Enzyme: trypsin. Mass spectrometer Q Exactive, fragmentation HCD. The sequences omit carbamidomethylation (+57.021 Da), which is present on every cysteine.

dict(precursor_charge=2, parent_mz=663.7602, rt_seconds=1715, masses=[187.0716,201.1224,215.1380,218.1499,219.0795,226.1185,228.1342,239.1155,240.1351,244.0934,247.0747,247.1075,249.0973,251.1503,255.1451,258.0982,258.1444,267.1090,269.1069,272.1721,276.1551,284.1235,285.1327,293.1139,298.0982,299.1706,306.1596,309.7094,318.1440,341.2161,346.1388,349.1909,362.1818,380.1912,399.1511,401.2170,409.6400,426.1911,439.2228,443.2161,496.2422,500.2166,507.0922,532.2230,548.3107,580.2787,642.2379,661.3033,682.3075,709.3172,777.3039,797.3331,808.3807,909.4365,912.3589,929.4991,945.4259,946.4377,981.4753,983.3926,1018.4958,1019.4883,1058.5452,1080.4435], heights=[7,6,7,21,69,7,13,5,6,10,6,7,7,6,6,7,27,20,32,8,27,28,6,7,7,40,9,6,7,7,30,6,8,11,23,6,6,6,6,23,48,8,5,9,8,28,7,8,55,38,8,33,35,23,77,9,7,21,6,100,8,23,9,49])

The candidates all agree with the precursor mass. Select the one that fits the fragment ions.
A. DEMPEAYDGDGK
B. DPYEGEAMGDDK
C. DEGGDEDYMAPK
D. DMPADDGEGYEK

D, i.e. DMPADDGEGYEK.

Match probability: 99%
Peak annotations: 276.1551 = y2, 439.2228 = y3, 496.2422 = y4, 682.3075 = y6, 797.3331 = y7, 912.3589 = y8, 983.3926 = y9, 1080.4435 = y10, 247.0747 = b2, 258.1444 = y2-H2O, 532.2230 = y10-NH3++, 219.0795 = a2, 187.0716 = AD internal, 244.0934 = GEG internal, 284.1235 = PAD internal, 293.1139 = YE internal, 399.1511 = PADD internal